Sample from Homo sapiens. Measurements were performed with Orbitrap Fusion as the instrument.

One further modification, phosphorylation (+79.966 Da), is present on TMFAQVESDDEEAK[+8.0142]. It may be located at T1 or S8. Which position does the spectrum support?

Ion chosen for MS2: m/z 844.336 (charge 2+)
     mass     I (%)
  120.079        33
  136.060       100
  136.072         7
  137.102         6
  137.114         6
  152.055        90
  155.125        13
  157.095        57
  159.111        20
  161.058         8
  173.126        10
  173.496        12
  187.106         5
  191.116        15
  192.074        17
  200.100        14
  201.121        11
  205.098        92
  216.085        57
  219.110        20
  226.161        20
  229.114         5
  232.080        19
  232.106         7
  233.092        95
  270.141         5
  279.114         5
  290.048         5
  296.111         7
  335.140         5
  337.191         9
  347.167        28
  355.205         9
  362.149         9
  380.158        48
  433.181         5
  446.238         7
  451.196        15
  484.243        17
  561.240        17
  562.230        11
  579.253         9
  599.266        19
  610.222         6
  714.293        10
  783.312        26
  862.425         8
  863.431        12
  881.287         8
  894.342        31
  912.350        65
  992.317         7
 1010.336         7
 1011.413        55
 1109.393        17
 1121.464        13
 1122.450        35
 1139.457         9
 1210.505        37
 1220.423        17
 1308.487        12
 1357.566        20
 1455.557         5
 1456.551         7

The observation of b2 at 233.092, b3 at 380.158 and y9 at 1109.393 is consistent with S8 and inconsistent with T1. The peptide is TMFAQVES[+79.9663]DDEEAK[+8.0142]; the site is S8.

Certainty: very strong
Matched peaks:
| m/z | ion |
|---|---|
| 120.079 | F immonium |
| 137.114 | y1-18 |
| 155.125 | y1 |
| 191.116 | FA-28 internal |
| 200.100 | AQ internal |
| 201.121 | VE-28 internal |
| 205.098 | a2 |
| 219.110 | FA internal |
| 226.161 | y2 |
| 229.114 | VE internal |
| 233.092 | b2 |
| 279.114 | MF internal |
| 337.191 | y3-18 |
| 347.167 | FAQ internal |
| 355.205 | y3 |
| 362.149 | b3-18 |
| 380.158 | b3 |
| 433.181 | b4-18 |
| 446.238 | FAQV internal |
| 451.196 | b4 |
| 484.243 | y4 |
| 561.240 | b5-18 |
| 562.230 | b5-17 |
| 579.253 | b5 |
| 599.266 | y5 |
| 610.222 | y10-18^2 |
| 714.293 | y6 |
| 783.312 | y7-98 |
| 881.287 | y7 |
| 912.350 | y8-98 |
| 992.317 | y8-18 |
| 1010.336 | y8 |
| 1011.413 | y9-98 |
| 1109.393 | y9 |
| 1210.505 | y11-98 |
| 1220.423 | y10-17 |
| 1308.487 | y11 |
| 1357.566 | y12-98 |
| 1455.557 | y12 |
| 1456.551 | y12 M+1 |